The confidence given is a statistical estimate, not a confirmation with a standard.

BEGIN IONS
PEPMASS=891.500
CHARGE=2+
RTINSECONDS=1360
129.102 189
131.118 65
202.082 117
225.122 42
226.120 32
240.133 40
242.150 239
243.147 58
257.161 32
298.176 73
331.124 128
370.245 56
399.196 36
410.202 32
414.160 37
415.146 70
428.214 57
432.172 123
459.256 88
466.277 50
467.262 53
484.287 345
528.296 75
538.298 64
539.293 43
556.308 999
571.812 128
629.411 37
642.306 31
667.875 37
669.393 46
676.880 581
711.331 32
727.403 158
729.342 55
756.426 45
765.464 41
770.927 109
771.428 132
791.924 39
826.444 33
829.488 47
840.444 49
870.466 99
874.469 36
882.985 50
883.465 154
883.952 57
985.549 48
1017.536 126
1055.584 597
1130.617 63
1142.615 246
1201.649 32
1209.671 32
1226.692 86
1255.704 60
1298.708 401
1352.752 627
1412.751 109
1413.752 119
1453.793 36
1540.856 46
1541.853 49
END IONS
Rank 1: IQKNPALFNSLPPSQK
Probability: 0.99
Modifications: none
Formula: C81H132N22O23
Calculated mass: 1780.9836 Da
Matched intensity: 50%
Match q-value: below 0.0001
Neutral mass: 1780.985 Da
Residues the ladder does not order: I1-Q2, P13-K16
Fragment annotation: 129.102: y1-H2O; 225.122: b2-NH3; 242.150: b2; 243.147: int(KN); 257.161: y2-H2O; 298.176: int(SLP); 370.245: b3; 410.202: int(PPSQ); 459.256: y4; 466.277: b4-H2O; 467.262: b4-NH3; 484.287: b4; 538.298: y5-H2O; 556.308: y5; 669.393: y6; 756.426: y7; 765.464: b7; 770.927: y14++; 771.428: y14++ isotope; 826.444: y15-NH3++; 870.466: y8; 882.985: precursor-NH3++; 1017.536: y9; 1130.617: y10; 1201.649: y11; 1209.671: b11-NH3; 1226.692: b11; 1298.708: y12; 1412.751: y13; 1413.752: y13 isotope; 1540.856: y14; 1541.853: y14 isotope
Likely also present: SNETPLSPEAEKLAAAR (2+), giving 202.082: b2; 331.124: b3; 432.172: b4; 629.411: y6; 642.306: b6; 729.342: b7; 829.488: y8; 1055.584: y10; 1142.615: y11; 1255.704: y12; 1352.752: y13; 1453.793: y14

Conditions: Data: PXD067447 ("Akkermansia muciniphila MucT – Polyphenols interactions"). The sample was obtained from Akkermansia muciniphila ATCC BAA-835. Recorded for this sample: strain: MucT (ATCC BAA-835); material: cells; medium: basal medium; treatment: vehicle control; time: 21 h. Proteolytic enzyme: trypsin. Instrument = Orbitrap Exploris 480; fragmentation = HCD.